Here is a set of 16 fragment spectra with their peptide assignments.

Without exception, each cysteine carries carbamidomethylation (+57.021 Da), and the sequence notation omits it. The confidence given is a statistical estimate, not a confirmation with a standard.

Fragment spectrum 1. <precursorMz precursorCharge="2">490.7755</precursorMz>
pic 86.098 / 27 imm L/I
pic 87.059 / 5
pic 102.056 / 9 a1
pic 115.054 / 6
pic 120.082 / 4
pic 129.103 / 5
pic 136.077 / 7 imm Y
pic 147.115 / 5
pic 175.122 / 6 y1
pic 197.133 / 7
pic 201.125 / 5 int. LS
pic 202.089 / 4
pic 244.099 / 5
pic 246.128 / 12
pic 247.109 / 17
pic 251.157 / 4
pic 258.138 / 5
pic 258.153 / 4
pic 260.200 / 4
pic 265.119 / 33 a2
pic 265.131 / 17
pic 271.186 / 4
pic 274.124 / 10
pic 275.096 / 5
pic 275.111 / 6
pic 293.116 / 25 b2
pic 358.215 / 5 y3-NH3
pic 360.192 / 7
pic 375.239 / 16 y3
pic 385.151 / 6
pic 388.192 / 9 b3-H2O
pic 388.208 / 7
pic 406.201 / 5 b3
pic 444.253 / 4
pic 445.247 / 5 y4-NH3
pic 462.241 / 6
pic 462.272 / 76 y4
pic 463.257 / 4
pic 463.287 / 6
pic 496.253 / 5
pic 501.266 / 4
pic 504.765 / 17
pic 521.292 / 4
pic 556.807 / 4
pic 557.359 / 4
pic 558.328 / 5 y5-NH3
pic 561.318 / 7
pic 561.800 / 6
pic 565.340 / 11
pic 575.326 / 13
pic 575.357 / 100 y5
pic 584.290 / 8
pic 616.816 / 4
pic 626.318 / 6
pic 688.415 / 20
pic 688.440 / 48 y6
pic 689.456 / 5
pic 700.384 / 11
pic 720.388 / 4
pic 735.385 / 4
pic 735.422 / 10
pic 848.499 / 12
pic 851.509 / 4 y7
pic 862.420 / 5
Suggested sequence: EYILSSLR (confidence 99%)
Chemical formula: C44H73N11O14; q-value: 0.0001

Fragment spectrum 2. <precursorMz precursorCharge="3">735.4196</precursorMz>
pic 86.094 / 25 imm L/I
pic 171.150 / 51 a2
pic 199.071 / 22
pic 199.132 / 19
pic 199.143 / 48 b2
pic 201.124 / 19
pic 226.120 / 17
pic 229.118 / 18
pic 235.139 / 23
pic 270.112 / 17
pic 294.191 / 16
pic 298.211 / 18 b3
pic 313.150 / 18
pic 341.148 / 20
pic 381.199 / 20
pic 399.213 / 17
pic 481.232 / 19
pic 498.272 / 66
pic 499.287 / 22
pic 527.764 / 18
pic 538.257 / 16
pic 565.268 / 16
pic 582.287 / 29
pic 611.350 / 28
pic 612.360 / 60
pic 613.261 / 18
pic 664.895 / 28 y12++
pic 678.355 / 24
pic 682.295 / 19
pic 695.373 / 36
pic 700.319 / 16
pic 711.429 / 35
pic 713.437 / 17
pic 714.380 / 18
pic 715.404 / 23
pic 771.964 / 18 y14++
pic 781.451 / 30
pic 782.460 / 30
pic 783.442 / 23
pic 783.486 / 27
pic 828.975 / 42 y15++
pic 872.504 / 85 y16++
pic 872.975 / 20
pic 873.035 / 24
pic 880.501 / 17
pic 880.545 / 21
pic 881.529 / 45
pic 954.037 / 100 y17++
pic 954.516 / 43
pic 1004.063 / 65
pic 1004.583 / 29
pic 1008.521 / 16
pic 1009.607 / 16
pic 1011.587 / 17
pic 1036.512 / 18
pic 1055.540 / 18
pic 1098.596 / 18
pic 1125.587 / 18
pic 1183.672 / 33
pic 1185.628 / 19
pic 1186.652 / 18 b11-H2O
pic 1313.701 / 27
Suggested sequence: VVVYSNTIQSIIAIIRAMGR (confidence 90%)
Chemical formula: C98H170N28O27S; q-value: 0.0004

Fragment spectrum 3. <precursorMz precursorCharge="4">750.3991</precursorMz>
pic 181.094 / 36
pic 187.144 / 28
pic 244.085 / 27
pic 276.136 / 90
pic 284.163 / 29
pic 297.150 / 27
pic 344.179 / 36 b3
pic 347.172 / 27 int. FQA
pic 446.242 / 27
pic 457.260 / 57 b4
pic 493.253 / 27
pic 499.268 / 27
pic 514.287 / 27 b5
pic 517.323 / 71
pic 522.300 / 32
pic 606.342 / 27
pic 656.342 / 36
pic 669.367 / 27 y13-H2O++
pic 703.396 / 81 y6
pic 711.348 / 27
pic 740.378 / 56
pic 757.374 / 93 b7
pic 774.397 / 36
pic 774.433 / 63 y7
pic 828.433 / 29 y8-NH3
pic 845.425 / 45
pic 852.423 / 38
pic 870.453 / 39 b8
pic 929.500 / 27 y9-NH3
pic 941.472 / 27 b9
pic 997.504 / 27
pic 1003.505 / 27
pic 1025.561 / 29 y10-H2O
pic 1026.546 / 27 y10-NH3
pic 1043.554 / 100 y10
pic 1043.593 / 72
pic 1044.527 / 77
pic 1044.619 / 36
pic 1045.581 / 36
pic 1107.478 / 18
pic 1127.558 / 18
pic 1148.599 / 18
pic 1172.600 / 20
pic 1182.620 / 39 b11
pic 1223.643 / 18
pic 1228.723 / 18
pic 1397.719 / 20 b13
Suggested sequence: TELIGDQLAQLNTVFQALPTAAWGATLR (confidence 90%)
Chemical formula: C135H216N36O41; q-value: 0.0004

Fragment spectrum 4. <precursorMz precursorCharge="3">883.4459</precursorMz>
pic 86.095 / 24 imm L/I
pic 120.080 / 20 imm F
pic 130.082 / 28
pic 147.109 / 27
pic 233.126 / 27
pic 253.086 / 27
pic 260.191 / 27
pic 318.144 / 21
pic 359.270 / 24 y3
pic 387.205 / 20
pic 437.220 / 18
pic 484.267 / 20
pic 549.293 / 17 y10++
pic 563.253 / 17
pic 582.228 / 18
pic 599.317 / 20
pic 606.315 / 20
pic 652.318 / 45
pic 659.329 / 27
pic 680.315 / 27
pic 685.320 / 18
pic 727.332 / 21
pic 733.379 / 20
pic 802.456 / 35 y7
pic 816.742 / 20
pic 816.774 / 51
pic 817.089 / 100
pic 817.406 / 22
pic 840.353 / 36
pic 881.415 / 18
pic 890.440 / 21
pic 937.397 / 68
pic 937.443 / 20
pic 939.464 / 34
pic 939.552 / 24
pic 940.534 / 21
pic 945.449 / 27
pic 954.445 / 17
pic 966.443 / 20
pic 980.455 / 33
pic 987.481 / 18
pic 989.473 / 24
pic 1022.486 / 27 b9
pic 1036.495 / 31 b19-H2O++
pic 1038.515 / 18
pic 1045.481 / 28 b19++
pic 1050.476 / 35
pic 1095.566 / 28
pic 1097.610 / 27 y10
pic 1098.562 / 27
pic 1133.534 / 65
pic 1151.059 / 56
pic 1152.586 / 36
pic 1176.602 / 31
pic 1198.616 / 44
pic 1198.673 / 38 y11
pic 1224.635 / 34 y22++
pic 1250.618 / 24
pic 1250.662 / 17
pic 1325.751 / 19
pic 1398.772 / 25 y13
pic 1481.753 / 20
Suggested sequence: AEPPGPYFYDLTVTSAHDQSLVLK (confidence 90%)
Chemical formula: C122H182N28O38; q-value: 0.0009

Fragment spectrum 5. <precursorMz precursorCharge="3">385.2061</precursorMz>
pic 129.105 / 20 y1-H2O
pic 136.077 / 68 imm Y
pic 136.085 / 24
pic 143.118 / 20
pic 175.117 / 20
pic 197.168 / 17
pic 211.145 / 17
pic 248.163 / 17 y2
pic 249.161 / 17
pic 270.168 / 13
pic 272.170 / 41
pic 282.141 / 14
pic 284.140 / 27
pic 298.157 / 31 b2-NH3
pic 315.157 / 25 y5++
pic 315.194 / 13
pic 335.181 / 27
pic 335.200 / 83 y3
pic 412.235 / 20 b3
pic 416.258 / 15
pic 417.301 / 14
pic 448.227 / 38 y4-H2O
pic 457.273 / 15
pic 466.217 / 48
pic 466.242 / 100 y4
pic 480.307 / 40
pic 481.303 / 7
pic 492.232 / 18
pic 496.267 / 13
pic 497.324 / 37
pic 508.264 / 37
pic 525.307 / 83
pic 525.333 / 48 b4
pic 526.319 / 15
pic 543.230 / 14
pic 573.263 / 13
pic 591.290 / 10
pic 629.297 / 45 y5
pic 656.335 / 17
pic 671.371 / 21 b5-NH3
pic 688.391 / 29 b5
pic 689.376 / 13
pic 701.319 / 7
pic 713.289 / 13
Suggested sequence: KWPLYMSTK (confidence 95%)
Chemical formula: C55H84N12O13S; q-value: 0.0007

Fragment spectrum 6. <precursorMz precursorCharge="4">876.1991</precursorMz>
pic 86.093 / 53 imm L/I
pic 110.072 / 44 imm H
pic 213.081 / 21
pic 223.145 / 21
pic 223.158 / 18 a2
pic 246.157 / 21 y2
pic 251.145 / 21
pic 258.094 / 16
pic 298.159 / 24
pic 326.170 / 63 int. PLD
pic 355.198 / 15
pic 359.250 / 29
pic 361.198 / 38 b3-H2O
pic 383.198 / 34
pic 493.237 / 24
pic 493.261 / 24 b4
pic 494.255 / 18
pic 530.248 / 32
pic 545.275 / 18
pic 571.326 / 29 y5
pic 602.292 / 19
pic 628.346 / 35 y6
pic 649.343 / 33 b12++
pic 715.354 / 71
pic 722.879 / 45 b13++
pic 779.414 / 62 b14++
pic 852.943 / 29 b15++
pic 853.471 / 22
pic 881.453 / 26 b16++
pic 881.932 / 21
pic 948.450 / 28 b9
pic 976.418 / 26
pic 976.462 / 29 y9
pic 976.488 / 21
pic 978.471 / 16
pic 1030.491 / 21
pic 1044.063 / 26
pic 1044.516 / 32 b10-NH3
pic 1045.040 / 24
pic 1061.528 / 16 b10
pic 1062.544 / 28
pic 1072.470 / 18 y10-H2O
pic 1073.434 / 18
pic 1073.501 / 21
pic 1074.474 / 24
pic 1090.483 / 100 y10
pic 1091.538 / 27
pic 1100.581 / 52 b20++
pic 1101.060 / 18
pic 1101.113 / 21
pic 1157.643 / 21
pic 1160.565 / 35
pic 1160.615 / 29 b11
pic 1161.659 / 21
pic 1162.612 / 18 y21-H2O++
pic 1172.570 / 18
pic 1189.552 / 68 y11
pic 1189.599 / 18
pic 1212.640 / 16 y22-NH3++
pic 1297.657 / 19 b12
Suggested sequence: HIQNPSAAELVHFLFGPLDLIVNTCSGPDIAR (confidence 99%)
Chemical formula: C157H245N43O46S; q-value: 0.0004

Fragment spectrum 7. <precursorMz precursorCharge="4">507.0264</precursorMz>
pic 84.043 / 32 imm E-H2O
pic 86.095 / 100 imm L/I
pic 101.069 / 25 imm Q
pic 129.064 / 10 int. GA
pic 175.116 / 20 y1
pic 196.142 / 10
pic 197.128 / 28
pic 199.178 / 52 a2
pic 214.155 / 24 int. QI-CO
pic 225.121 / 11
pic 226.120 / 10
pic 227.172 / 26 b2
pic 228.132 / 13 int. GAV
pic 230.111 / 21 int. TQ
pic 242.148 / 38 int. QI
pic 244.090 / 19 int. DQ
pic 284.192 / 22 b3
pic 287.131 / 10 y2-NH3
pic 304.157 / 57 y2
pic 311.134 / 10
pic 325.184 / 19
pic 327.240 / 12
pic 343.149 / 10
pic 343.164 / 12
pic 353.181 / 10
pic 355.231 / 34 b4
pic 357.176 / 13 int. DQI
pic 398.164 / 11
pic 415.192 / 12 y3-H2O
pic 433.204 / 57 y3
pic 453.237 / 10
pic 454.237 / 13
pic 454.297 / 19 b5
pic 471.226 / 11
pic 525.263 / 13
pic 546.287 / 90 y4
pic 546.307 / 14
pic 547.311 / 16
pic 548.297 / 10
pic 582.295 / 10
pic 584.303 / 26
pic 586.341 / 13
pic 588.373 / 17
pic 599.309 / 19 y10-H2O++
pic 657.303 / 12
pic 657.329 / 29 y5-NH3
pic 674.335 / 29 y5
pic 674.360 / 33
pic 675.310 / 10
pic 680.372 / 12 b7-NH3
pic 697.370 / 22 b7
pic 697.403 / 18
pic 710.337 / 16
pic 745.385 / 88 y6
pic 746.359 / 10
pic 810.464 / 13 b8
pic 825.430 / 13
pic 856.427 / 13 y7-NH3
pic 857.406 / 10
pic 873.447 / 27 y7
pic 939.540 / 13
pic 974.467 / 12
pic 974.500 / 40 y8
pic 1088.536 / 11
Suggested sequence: IIGAVDQIQLTQAQLEER (confidence 99%)
Chemical formula: C87H149N25O30; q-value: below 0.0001

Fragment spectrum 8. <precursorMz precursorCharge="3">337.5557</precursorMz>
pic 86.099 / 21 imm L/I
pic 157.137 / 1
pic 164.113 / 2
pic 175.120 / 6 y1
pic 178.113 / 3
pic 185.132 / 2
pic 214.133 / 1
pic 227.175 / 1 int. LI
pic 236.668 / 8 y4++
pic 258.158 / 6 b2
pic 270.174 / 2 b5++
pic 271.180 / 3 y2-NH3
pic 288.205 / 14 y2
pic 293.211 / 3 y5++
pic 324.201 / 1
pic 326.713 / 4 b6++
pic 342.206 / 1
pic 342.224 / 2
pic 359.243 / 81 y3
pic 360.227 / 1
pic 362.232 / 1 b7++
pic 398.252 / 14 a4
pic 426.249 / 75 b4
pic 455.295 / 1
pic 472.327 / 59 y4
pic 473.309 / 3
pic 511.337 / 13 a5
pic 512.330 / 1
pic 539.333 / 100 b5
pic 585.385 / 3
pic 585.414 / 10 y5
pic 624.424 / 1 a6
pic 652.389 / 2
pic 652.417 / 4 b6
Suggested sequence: RTPALIALR (confidence 99%)
Chemical formula: C45H83N15O11; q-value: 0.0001

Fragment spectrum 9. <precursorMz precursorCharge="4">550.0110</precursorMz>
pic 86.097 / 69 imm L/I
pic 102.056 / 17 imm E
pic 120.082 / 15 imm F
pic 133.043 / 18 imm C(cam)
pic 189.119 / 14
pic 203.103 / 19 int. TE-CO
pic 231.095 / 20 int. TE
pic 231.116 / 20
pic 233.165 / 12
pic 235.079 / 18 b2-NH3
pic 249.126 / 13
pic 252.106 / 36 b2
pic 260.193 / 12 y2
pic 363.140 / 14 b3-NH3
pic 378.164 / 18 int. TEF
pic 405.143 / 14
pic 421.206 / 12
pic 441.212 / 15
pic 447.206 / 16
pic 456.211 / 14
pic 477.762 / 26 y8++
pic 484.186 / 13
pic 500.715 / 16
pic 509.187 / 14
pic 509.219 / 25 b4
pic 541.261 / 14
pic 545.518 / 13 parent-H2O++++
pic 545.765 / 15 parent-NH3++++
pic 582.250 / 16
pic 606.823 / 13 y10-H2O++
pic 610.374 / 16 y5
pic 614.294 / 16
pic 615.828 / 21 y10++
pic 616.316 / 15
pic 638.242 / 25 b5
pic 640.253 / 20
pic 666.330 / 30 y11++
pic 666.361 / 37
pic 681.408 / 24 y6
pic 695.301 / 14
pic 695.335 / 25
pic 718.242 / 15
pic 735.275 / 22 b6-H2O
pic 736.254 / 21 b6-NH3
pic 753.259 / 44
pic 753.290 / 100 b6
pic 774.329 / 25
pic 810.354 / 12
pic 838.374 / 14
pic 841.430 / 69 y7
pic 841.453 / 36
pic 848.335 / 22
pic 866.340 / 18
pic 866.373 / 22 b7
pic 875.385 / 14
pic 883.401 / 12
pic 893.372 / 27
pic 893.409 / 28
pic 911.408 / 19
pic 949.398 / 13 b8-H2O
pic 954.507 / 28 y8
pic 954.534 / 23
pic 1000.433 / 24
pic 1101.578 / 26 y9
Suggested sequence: NHQEEDLTEFLCANHVLK (confidence 99%)
Chemical formula: C94H145N27O32S; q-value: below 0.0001

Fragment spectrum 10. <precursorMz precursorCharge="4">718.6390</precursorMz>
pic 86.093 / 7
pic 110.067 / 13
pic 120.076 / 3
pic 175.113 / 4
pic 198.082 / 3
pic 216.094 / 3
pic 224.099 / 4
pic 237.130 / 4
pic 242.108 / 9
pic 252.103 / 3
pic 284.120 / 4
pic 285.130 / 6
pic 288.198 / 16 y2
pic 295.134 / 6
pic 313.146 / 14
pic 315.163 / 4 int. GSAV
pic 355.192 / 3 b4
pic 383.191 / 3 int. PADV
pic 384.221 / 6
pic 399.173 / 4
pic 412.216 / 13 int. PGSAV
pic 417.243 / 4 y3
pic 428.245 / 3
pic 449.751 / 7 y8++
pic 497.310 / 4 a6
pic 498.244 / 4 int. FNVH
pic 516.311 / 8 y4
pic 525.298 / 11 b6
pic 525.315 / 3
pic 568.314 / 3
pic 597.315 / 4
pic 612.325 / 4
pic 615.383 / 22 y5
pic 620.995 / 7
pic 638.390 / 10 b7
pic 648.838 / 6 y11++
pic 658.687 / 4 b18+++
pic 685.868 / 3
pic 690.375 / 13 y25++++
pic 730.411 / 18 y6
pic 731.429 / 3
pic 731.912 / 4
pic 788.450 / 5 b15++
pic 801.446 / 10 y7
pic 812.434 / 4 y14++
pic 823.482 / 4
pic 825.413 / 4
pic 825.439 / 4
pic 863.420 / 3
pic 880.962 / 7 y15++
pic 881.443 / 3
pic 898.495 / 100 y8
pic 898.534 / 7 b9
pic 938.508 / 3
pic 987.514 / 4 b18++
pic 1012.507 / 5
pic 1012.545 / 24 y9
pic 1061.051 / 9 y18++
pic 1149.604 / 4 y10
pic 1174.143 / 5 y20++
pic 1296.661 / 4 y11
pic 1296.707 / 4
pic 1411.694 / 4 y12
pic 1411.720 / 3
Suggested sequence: IPGSAVLIFNVHVIDFHNPADVVEIR (confidence 99%)
Chemical formula: C133H207N35O36; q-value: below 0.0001

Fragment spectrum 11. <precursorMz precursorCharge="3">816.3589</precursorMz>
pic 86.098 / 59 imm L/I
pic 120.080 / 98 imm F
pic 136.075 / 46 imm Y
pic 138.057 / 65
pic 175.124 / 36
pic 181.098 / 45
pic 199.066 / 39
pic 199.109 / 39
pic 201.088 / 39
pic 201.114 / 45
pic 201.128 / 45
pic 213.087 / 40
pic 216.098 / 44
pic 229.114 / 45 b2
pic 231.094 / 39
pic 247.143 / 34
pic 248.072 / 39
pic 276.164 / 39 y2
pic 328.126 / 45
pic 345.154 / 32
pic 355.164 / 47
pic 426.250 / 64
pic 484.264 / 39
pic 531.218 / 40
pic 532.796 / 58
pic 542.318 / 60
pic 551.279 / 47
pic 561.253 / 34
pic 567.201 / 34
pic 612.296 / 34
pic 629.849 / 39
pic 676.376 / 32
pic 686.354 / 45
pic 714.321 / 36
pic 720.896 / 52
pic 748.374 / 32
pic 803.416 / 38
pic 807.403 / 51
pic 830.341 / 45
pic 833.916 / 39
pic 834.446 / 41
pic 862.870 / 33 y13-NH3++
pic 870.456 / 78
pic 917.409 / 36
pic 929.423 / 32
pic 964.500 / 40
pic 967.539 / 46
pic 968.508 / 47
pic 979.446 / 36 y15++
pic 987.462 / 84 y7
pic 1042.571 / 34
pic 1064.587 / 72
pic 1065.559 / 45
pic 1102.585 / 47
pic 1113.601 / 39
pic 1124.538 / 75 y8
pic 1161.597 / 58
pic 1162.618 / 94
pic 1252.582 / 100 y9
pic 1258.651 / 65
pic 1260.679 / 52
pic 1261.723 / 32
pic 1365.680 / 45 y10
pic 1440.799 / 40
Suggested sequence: EVFNTDECSIQHCLYQFTR (confidence 90%)
Chemical formula: C105H155N29O35S2; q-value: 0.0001

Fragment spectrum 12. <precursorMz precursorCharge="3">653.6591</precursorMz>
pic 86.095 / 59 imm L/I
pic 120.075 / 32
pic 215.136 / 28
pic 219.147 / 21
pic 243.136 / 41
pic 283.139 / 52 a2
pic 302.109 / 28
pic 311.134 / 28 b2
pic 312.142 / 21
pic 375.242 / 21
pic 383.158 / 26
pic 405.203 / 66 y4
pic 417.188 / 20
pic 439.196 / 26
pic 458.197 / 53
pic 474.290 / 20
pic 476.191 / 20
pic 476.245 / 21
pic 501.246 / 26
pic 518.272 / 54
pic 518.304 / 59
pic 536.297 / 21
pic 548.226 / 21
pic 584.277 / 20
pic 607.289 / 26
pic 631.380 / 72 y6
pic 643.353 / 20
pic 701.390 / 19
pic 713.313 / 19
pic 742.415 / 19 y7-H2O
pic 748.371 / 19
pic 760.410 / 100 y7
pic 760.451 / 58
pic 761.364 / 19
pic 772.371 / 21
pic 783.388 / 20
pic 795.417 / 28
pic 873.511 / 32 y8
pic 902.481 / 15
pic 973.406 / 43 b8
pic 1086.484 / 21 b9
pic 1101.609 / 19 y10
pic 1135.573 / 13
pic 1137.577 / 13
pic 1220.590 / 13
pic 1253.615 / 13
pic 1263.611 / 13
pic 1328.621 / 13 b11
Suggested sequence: FYFVGDEDLLEIIGNSK (confidence 90%)
Chemical formula: C91H135N19O29; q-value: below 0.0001

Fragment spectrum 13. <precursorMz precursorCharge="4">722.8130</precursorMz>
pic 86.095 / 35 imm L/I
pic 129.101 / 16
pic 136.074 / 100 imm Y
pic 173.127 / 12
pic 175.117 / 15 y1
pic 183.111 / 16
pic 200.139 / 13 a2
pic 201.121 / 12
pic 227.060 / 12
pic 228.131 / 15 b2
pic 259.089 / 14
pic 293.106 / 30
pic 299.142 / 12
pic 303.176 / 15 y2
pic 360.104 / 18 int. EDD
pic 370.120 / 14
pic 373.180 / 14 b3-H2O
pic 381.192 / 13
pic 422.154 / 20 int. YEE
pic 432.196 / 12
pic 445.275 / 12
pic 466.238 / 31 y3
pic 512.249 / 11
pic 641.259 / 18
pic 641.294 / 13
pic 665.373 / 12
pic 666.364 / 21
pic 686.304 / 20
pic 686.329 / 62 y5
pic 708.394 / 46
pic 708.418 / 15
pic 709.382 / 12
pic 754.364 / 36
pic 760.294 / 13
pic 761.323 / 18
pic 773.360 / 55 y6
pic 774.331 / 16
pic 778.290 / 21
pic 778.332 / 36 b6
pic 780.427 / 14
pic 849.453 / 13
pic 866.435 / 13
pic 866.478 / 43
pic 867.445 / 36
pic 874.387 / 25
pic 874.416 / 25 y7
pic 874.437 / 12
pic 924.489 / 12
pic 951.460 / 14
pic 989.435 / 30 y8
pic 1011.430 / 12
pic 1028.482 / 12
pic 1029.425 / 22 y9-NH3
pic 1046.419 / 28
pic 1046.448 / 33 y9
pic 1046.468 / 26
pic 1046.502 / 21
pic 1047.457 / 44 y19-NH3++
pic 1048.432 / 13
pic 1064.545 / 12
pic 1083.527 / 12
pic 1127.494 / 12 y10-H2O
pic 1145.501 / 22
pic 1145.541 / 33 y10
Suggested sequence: QVYEEEYGSSLEDDVVGDTSGYYQR (confidence 90%)
Chemical formula: C124H178N30O50; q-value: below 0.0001

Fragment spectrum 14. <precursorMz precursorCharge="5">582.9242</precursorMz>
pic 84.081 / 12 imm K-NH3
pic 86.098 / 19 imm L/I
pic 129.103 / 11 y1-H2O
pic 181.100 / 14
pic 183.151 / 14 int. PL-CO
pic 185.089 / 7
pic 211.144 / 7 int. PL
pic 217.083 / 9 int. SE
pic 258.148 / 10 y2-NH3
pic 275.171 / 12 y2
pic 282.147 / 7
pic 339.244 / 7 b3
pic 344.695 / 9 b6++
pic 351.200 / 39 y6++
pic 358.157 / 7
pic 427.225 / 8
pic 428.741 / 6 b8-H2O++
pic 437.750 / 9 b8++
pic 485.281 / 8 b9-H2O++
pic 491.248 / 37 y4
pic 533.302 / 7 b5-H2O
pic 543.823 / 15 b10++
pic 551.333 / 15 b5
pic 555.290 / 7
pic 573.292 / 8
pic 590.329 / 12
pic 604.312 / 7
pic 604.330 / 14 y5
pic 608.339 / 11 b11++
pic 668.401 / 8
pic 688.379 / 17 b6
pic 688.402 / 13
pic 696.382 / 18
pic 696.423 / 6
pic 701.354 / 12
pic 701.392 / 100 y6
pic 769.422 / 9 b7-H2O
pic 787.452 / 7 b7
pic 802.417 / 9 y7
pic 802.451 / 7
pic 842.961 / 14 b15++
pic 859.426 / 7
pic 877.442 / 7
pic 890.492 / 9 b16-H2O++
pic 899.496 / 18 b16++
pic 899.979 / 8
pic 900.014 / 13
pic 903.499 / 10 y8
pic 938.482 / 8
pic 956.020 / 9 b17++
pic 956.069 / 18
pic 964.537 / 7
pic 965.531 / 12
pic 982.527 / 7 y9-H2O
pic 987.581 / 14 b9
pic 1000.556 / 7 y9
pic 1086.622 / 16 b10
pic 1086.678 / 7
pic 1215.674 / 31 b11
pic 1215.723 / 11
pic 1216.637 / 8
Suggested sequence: KPLPDHVSIVEPKDEILPTTPISEQK (confidence 99%)
Chemical formula: C131H216N32O42; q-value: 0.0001

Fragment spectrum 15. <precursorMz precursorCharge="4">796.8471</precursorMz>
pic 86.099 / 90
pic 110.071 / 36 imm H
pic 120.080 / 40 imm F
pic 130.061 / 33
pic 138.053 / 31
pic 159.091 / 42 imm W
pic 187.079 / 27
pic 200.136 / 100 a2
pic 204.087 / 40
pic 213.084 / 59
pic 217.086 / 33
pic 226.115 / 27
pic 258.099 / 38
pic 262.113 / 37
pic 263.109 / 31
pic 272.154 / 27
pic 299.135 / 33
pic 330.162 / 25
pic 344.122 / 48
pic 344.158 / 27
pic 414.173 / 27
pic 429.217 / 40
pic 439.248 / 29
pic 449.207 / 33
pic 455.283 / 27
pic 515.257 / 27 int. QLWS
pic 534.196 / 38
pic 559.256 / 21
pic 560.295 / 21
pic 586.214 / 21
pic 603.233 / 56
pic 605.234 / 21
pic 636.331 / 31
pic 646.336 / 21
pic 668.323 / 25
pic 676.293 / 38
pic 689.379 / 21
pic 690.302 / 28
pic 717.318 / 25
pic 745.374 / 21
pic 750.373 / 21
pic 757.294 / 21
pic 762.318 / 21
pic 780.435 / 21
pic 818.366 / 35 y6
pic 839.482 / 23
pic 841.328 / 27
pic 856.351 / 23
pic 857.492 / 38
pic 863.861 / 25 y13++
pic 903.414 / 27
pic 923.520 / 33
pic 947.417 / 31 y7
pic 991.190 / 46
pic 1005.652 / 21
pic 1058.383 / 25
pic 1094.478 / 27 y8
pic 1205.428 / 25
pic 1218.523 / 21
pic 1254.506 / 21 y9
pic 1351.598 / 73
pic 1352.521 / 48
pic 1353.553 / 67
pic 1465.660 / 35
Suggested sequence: NLPDMMQLWSEIFNNPCFEEEEHFK (confidence 90%)
Chemical formula: C142H202N34O44S3; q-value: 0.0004

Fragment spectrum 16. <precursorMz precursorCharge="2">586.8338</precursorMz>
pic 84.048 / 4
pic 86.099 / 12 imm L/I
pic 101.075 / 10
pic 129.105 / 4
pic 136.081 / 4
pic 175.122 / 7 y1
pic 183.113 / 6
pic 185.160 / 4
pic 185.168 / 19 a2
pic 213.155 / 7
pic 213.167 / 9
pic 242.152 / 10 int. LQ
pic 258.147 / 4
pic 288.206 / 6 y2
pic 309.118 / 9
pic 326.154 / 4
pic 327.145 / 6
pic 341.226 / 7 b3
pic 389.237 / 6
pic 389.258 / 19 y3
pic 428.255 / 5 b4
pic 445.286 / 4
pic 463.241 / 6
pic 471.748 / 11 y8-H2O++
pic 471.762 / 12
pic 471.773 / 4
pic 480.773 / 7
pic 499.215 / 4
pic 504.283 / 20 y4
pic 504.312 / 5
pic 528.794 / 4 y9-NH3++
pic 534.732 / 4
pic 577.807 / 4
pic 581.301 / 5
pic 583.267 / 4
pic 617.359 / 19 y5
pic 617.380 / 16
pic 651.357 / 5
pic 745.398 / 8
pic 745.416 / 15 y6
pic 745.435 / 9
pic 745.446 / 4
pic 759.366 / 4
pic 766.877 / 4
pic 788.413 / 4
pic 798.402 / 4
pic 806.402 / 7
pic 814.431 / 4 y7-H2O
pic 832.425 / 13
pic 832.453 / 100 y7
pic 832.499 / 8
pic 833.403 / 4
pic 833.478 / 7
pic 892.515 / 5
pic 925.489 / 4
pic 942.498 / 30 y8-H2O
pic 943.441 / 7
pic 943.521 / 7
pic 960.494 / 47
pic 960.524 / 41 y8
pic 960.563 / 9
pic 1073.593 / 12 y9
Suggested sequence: VLQSQLDTLR (confidence 99%)
Chemical formula: C50H89N15O17; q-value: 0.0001

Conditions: This sample is of Homo sapiens origin. Enzyme used for proteolysis: trypsin. The spectra were recorded on TripleTOF 5600.